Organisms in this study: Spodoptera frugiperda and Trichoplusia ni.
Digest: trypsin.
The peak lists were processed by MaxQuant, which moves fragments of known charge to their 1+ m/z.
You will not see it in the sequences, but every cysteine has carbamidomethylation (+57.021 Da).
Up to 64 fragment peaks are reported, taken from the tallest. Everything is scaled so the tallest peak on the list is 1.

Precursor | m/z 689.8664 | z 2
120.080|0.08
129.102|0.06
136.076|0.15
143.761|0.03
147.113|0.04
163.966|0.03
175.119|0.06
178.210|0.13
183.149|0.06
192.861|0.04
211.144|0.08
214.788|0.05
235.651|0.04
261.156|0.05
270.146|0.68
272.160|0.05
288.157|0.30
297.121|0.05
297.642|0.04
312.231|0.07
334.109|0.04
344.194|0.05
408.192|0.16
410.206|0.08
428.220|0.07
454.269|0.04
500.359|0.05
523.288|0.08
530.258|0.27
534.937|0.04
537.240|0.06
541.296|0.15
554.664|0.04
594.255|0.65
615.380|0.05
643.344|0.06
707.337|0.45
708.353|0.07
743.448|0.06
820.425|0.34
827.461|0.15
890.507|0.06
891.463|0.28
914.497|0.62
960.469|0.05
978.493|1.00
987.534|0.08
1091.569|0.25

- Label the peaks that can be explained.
  y1 +K (147.113), y2 +N (261.156), y3 +M(ox) (408.192), y4 +E (537.240), y5 +G (594.255), y6 +L (707.337), y7 +L (820.425), y8 +A (891.463), y9 +S (978.493), y10 +L (1091.569), b3 +SSL (288.157), y1-H2O (129.102), y3-CH4SO (344.194), y5-CH4SO (530.258), y6-CH4SO (643.344), y8-CH4SO (827.461), y9-CH4SO (914.497), b3-H2O (270.146), b6-H2O (541.296), int. LSA (272.160), int. GEM(ox) (334.109)

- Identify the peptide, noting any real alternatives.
  SSLLSALLGEM(ox)NK - secure, 99%

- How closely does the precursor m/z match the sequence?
  That is an error of +0.6 ppm, since the calculated m/z is 689.8660.

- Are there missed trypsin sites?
  The peptide contains none.